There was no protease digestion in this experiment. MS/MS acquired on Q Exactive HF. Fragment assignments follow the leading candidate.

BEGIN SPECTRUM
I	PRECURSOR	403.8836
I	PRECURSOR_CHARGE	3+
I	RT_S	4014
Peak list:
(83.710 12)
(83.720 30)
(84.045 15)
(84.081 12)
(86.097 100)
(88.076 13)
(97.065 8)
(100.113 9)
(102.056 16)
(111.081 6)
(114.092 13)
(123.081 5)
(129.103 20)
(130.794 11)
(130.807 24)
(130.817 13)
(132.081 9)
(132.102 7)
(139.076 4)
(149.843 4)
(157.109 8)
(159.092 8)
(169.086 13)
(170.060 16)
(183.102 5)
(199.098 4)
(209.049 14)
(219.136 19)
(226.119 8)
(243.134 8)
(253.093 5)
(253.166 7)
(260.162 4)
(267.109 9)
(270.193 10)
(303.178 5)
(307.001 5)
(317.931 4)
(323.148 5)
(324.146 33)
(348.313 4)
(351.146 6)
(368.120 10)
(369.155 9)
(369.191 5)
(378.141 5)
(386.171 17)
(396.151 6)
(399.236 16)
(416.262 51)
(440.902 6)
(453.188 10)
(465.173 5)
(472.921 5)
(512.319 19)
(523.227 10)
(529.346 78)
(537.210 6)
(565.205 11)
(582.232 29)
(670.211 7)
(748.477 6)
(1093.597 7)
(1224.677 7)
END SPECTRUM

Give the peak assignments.
84.045: immonium E-H2O, 86.097: immonium L/I, 102.056: immonium E, 114.092: y1-H2O, 132.102: y1, 159.092: immonium W, 243.134: y2-NH3, 260.162: y2, 267.109: int HE, 270.193: int LR, 324.146: b2, 378.141: int HEE-H2O, 396.151: int HEE, 399.236: y3-NH3, 416.262: y3, 453.188: b3, 512.319: y4-NH3, 529.346: y4, 582.232: b4

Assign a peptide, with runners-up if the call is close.
WHEEVLRQL
Certainty: 0.99
Not ruled out: n/a

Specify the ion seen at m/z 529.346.
It is y4 at m/z 529.346: the last 4 residues (LRQL), charge 1+.

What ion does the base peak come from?
m/z 86.097, ion immonium L/I, the immonium ion of leucine or isoleucine.

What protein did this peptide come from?
Transformation/transcription domain-associated protein (TRRAP, Q9Y4A5), residues 3332 to 3340.